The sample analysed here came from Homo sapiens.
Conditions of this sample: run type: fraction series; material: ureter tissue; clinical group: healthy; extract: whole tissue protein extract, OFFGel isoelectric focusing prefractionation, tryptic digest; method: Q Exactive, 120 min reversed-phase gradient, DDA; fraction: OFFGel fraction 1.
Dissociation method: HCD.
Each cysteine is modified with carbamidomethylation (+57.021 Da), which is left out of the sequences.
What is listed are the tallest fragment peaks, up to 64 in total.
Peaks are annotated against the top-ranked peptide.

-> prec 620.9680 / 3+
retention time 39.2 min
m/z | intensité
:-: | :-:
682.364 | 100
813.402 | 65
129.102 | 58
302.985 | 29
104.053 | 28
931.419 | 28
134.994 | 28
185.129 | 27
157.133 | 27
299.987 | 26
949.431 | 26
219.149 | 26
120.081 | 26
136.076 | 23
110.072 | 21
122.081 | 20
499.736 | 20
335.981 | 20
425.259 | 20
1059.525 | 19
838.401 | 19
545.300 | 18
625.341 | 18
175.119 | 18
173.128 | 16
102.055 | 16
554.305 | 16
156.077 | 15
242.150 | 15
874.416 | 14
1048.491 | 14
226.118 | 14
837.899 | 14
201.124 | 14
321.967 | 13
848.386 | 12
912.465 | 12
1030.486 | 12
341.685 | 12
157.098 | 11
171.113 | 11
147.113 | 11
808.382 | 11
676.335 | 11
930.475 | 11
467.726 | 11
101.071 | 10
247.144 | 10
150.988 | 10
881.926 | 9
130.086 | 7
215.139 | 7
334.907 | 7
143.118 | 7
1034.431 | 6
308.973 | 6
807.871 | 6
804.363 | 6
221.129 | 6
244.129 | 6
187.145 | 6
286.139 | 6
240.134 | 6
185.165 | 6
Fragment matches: {"y1 +H": 156.077, "y3 +IR": 425.259, "y4 +E": 554.305, "y5 +A": 625.341, "y6 +G": 682.364, "y6++": 341.685, "y7 +M": 813.402, "y8 +V": 912.465, "y15++": 807.871, "b2 +VF": 247.144, "b6": 676.335, "b8 +N[+0.9840]G": 848.386, "b9 +T": 949.431, "b10 +V": 1048.491, "b9-H2O": 931.419, "b10-H2O": 1030.486, "a2": 219.149, "TV-CO internal": 173.128, "TV internal": 201.124, "DK internal": 244.129, "imm(E)": 102.055, "imm(M)": 104.053, "imm(H)": 110.072, "imm(F)": 120.081}
Hits: {"VFDKEGN[+0.9840]GTVMGAEIRH": "fairly high"}
PTMs: deamidation on N7; Precursor mass error: -0.8 ppm; Intensity explained: 47%; Observed mass: 1859.882 Da; Order not shown by the fragments: V1-F2, D3-G6, N7-G8, I15-R16